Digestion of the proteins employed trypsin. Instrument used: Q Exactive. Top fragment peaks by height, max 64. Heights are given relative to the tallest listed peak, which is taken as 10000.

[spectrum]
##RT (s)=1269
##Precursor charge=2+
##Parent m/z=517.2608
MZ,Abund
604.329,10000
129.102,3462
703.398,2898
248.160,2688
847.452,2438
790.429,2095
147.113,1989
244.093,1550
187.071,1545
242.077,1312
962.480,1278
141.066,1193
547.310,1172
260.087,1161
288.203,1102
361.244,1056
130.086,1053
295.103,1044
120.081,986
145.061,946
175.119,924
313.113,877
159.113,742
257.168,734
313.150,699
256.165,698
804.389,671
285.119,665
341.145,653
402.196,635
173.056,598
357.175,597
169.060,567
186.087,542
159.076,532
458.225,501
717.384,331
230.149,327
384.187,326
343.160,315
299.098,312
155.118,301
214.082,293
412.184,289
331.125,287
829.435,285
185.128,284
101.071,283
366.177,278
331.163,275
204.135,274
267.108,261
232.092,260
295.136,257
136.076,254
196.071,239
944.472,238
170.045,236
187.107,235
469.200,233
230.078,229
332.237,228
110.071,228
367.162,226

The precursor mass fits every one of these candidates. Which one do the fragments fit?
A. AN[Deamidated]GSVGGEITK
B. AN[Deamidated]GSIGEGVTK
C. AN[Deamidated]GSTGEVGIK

It's A: AN[Deamidated]GSVGGEITK. Match counts for b and y ions: 12 for A, 9 for B and 8 for C.

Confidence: very strong, 98%
Explained peaks:
y6: 604.329
y1-H2O: 129.102
y7: 703.398
y2: 248.160
y9: 847.452
y8: 790.429
y1: 147.113
b3: 244.093
b2: 187.071
int(N[Deamidated]GS-H2O): 242.077
y10: 962.480
y5: 547.310
int(N[Deamidated]GS): 260.087
y3: 361.244
y1-NH3: 130.086
int(GS): 145.061
b4-H2O: 313.113
int(SV-CO): 159.113
int(N[Deamidated]G): 173.056
int(GGEI): 357.175
b2-H2O: 169.060
a2: 159.076
y2-H2O: 230.149
int(VGGE): 343.160
b5-H2O: 412.184
b4: 331.125
y9-H2O: 829.435
y10-H2O: 944.472
b2-NH3: 170.045
int(SV): 187.107
b6-H2O: 469.200